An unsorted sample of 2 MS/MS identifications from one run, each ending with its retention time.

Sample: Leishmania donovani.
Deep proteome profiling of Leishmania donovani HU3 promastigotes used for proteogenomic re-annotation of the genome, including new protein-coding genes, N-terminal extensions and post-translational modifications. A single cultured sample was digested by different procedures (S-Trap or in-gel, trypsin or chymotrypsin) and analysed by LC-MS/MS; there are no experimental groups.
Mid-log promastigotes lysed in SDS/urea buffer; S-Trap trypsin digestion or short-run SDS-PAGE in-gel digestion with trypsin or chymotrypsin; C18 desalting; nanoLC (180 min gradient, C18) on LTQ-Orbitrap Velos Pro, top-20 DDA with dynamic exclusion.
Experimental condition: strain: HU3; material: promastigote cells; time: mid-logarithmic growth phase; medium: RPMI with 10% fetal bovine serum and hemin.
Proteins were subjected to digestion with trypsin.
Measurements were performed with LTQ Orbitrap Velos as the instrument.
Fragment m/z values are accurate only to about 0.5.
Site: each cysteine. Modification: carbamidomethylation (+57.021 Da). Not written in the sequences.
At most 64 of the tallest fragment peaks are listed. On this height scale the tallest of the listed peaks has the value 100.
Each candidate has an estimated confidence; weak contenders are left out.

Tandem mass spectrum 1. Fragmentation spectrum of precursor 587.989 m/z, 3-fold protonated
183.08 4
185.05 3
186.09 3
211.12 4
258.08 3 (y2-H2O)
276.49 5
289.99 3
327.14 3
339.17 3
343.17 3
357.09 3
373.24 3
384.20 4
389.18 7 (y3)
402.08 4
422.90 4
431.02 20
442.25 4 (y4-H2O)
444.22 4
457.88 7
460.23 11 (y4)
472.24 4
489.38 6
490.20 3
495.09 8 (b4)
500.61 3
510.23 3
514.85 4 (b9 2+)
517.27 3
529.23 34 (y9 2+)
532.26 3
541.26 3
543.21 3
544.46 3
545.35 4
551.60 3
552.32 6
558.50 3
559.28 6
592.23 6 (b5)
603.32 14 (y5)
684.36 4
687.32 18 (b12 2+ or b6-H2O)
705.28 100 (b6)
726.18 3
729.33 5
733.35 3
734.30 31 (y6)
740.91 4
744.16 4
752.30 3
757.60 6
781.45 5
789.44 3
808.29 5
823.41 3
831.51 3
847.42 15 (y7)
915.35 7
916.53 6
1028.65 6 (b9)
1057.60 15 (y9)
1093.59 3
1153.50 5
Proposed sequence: HIDEPLPILME[Methyl]AIEK, probability 0.90
Elution time: 170.2 minutes

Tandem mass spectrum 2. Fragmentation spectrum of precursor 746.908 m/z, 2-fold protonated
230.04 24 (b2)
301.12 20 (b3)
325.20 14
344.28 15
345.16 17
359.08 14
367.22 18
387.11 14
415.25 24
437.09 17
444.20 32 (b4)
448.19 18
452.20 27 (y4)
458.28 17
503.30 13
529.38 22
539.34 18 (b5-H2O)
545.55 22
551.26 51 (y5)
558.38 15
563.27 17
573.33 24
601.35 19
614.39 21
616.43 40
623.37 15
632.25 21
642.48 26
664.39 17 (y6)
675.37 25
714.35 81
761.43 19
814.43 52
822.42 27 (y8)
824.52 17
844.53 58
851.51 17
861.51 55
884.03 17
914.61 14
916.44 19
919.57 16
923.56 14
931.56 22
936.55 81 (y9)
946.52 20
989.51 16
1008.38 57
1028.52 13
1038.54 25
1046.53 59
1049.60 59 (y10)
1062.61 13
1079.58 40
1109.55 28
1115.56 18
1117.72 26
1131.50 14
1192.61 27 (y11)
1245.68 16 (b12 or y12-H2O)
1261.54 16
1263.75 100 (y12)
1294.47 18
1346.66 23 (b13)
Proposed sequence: TQAE[Methyl]INSAIVGFTK, probability 0.90
Elution time: 133.0 minutes